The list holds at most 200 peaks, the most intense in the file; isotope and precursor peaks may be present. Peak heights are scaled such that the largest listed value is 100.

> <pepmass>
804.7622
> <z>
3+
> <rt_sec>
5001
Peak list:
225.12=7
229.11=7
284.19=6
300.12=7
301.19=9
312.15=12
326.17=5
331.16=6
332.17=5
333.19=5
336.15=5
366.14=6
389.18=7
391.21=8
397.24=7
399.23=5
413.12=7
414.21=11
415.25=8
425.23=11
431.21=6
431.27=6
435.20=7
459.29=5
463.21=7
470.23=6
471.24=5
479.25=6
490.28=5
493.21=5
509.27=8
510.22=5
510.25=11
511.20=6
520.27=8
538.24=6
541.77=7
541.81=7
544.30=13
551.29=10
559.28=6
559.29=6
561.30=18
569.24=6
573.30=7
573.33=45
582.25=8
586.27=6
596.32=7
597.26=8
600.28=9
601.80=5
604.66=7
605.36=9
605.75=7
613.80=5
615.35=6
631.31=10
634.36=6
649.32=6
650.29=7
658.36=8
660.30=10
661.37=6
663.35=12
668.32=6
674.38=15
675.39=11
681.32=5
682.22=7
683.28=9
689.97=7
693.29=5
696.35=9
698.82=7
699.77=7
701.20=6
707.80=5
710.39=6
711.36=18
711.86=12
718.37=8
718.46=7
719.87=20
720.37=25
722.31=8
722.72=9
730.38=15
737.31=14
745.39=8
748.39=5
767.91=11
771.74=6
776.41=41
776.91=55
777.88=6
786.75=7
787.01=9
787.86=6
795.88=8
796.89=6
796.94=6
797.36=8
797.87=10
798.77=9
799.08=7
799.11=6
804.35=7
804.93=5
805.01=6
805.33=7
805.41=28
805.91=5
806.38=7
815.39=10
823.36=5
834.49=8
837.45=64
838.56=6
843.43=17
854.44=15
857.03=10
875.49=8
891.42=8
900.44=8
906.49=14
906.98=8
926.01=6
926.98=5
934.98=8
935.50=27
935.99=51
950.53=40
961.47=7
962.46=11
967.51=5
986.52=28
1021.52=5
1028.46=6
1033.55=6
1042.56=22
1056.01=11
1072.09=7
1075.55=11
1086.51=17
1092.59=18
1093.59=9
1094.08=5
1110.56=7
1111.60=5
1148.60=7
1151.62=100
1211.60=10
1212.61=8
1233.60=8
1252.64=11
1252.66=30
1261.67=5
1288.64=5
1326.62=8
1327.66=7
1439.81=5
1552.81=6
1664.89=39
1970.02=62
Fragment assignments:
573.33 → y5
710.39 → y6
854.44 → y8
471.24 → y9(2+)
1151.62 → y11
1252.66 → y12
719.87 → y14(2+)
776.41 → y15(2+)
1664.89 → y16
906.49 → y17(2+)
934.98 → y18(2+)
1970.02 → y19
1092.59 → y21(2+)
771.74 → y22(3+)
544.30 → b5
748.39 → b7
1261.67 → b12
711.36 → y14-NH3(2+)
767.91 → y15-NH3(2+)
1033.55 → y20-NH3(2+)
1148.60 → y22-NH3(2+)
312.15 → b3-H2O
425.23 → b4-H2O
730.38 → b7-H2O
1110.56 → b22-H2O(2+)
798.77 → prec-H2O(3+)
799.08 → prec-NH3(3+)
431.27 → int GFLI
711.86 → y14-NH3(2+) isotope
720.37 → y14(2+) isotope
776.91 → y15(2+) isotope
Peptide: VETITGFLIDATPLSGSHPTISR, probability 0.99
Molecular formula: C107H174N28O35; Calculated monoisotopic mass: 2411.2696 Da; Matched intensity: 34%; Bonds covered: 14 of 22; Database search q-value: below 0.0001; From protein: Fibronectin (fn1b, A0A8C9ZX75); Position in protein: 1903-1925; Measured neutral mass: 2411.265 Da; Residues whose order the peaks leave open: T3-I4, D10-A11, P13-L14, G16-S17, P19-R23

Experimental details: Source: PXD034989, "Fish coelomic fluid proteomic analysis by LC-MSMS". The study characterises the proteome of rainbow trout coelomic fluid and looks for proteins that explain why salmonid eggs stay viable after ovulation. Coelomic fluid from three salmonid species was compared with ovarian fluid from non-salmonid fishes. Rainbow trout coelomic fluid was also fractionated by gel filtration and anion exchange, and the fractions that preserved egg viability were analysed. Digest: trypsin. Spectrometer: timsTOF Pro.